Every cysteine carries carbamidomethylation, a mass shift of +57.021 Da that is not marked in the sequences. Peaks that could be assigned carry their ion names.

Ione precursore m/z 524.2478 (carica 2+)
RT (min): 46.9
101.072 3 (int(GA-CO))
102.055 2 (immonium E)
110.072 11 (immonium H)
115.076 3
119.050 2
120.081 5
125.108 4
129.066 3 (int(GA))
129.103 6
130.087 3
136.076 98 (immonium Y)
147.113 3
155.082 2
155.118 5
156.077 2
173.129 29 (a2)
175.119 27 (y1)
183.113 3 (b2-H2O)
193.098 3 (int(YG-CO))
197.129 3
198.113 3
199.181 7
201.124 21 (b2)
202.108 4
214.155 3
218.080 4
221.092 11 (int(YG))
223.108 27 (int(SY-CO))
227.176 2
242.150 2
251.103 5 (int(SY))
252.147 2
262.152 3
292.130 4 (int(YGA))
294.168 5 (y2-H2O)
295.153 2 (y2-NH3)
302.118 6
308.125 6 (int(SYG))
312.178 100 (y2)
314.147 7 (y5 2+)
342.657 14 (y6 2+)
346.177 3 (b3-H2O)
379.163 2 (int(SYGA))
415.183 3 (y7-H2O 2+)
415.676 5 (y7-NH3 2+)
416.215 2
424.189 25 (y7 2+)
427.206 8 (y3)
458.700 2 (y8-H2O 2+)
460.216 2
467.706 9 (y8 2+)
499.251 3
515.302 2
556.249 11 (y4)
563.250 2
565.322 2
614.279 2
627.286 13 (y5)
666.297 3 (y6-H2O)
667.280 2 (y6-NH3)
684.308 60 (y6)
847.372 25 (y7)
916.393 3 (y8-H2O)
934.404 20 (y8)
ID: LSYGAEDHR 0.99
PTMs: none
Calculated monoisotopic mass: 1046.4781 Da
Mass error: +2.8 ppm
Matched intensity: 86%
Cleavages seen: 8 of 8
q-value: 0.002
Protein: NADPH:adrenodoxin oxidoreductase, mitochondrial (FDXR, P22570)
Position in protein: 131-139
Species: Homo sapiens
Observed mass: 1046.481 Da
Stretches of unproven order: none

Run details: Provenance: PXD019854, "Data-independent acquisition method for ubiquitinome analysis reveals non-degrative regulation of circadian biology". Sample source (organism): Homo sapiens. Recorded for this sample: strain: U2OS; material: cells; treatment: MG132 (proteasome inhibitor); dose: 10 µM; time: 4 h; medium: DMEM with 10% fetal bovine serum; extract: diGly (K-ε-GG) antibody enrichment; fraction: pool P2. Digestion protease: trypsin. MS/MS on Q Exactive, fragmentation by HCD.